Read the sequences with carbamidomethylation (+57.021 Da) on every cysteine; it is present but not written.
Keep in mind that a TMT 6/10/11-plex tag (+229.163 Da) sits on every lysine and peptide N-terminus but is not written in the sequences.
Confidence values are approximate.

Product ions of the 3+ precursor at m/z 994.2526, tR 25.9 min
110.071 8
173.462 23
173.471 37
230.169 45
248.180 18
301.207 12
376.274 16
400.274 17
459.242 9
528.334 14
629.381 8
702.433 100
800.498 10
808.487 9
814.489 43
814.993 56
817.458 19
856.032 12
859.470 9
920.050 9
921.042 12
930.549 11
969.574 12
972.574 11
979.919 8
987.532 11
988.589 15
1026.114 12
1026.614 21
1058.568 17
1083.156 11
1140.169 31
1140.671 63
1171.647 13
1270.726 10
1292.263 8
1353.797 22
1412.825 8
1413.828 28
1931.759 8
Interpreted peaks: 230.169 is cleaved tag, 301.207 is b1, 376.274 is y1, 400.274 is b2, 528.334 is b3, 629.381 is b4, 702.433 is y5, 814.489 is b11^2, 814.993 is b11^2 iso1, 817.458 is y6, 856.032 is y12^2, 859.470 is b6, 920.050 is b13^2, 930.549 is y7, 969.574 is b14^2, 987.532 is b7, 988.589 is parent-NH3^3, 1026.114 is b15^2, 1026.614 is b15^2 iso1, 1058.568 is b8, 1140.169 is b17^2, 1140.671 is b17^2 iso1, 1171.647 is b9, 1270.726 is b10, 1353.797 is y11
Candidates, best first:
- AVQTTEQAIVKPNVLLDPATGK (0.90)
Monoisotopic mass: 2979.7577 Da; Cleavages seen: 16 of 21; Protein match: Exo-beta-1,3-glucanase-like protein (CTHT_0021860, G0S3N2); Position in protein: 374-395; Taxon: Chaetomium thermophilum

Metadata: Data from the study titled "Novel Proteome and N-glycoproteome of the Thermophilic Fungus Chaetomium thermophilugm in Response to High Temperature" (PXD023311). The origin of the sample is Thermochaetoides thermophila. Recorded for this sample: strain: CGMCC 3.17990; material: mycelium; medium: CCM medium; time: 3 days growth; temperature: 30, 50 and 55 °C mixed in one TMT set; fraction: 13. Enzymatic digestion was performed using trypsin. The measurements used Q Exactive Plus as the mass spectrometer and HCD for fragmentation.